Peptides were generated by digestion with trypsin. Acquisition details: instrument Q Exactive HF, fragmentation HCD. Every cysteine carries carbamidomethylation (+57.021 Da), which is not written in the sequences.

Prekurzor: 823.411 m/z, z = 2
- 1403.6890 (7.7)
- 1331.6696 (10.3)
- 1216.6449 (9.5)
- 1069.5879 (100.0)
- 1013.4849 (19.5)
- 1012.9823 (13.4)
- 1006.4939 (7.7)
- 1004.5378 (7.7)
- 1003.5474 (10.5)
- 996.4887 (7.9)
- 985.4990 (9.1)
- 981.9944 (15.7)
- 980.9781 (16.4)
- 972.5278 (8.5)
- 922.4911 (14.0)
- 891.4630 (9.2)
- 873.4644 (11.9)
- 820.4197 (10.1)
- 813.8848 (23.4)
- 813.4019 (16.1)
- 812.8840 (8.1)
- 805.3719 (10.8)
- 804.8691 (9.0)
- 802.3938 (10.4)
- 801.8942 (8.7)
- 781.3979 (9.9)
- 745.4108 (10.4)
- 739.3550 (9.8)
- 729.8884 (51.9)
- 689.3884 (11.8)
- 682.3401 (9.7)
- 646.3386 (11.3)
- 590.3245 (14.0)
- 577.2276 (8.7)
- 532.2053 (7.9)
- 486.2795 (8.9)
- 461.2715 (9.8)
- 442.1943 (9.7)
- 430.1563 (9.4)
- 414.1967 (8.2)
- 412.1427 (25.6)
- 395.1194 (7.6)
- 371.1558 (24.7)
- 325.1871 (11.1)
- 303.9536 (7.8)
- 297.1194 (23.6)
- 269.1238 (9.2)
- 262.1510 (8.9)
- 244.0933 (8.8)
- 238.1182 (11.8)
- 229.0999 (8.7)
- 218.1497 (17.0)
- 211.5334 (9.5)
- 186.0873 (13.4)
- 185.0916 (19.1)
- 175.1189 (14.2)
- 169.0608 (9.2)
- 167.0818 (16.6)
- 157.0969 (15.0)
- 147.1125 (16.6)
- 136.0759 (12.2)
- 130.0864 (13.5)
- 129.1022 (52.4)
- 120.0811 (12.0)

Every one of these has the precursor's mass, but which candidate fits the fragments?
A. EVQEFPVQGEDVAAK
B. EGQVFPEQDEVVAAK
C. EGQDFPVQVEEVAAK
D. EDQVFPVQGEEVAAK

Candidate C. Matched b and y ions stand at 2 for A, 4 for B, 11 for C and 3 for D.

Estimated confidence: near certain, 99%
Labelled peaks:
y1: 147.1125
y2: 218.1497
y6: 646.3386
y7: 745.4108
y8: 873.4644
y9: 972.5278
y10: 1069.5879
y11: 1216.6449
y12: 1331.6696
b4: 430.1563
b5: 577.2276
y1-H2O: 129.1022
y1-NH3: 130.0864
b2-H2O: 169.0608
b3-H2O: 297.1194
b4-H2O: 412.1427
int. PVQ: 325.1871
int. PVQVEE: 682.3401
immonium F: 120.0811